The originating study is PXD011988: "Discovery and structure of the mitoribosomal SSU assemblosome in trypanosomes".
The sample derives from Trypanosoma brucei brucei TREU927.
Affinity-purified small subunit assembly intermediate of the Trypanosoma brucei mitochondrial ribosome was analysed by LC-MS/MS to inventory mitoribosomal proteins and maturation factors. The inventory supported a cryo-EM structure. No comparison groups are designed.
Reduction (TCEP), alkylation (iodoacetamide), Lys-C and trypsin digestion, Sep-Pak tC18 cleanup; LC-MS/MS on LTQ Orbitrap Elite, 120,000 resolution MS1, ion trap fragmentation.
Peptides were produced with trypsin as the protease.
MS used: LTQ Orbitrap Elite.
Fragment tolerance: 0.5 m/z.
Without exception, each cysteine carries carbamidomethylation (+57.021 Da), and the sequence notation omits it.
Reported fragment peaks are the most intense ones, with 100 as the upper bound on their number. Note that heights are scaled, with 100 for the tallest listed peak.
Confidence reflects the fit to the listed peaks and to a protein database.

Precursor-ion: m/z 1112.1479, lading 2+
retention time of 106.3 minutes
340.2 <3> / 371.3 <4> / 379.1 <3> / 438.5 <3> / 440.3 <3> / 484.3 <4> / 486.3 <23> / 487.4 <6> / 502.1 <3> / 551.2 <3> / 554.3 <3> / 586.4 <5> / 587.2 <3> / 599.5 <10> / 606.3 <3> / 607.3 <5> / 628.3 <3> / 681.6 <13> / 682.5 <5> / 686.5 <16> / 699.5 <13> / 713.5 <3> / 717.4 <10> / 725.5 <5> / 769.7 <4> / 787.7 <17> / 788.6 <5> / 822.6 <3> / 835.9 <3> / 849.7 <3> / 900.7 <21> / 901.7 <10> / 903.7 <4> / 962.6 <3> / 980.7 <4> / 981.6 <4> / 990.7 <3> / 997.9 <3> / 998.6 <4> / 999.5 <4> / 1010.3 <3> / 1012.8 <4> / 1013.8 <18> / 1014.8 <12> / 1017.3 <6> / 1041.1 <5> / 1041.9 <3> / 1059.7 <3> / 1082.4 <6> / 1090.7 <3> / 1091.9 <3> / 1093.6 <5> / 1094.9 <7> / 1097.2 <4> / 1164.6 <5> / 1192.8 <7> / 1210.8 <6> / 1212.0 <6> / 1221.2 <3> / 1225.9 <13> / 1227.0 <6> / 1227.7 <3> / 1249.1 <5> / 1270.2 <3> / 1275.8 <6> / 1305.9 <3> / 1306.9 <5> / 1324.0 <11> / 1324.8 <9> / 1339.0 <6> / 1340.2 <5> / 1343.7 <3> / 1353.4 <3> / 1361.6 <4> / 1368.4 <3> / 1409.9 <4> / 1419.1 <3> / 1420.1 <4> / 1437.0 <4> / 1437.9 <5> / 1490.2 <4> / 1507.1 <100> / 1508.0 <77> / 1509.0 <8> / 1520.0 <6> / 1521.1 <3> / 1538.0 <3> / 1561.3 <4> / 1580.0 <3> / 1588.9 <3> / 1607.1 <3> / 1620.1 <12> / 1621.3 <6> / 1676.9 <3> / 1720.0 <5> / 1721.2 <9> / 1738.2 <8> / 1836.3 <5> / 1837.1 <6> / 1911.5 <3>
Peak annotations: y4 = 486.3 | y4 M+1 = 487.4 | b6-H2O = 586.4 | y5 = 599.5 | y6 = 686.5 | b7-H2O = 699.5 | b7 = 717.4 | y7 = 787.7 | y7 M+1 = 788.6 | y8 = 900.7 | y8 M+1 = 901.7 | b10-H2O = 980.7 | b10-NH3 = 981.6 | b10 = 998.6 | y9 = 1013.8 | y9 M+1 = 1014.8 | b12-H2O = 1192.8 | b12 = 1210.8 | y11 = 1225.9 | y11 M+1 = 1227.0 | b13-H2O = 1305.9 | b13-NH3 = 1306.9 | b13 = 1324.0 | y12 = 1339.0 | b14 = 1437.0 | y14-NH3 = 1490.2 | y14 = 1507.1 | y14 M+1 = 1508.0 | b15-H2O = 1520.0 | b15 = 1538.0 | b16-H2O = 1607.1 | y15 = 1620.1 | y15 M+1 = 1621.3 | b17-NH3 = 1721.2 | b17 = 1738.2 | y17 = 1836.3 | y17 M+1 = 1837.1
Suggested sequence: TASQSELPALLVILTSLPELK
Est. probability: 99%
Lower-ranked matches: none
Modifications: none
Chemical formula: C101H175N23O32
Calculated mass: 2222.2774 Da
Precursor error: +1.8 ppm
Backbone bonds with an ion: 11 of 20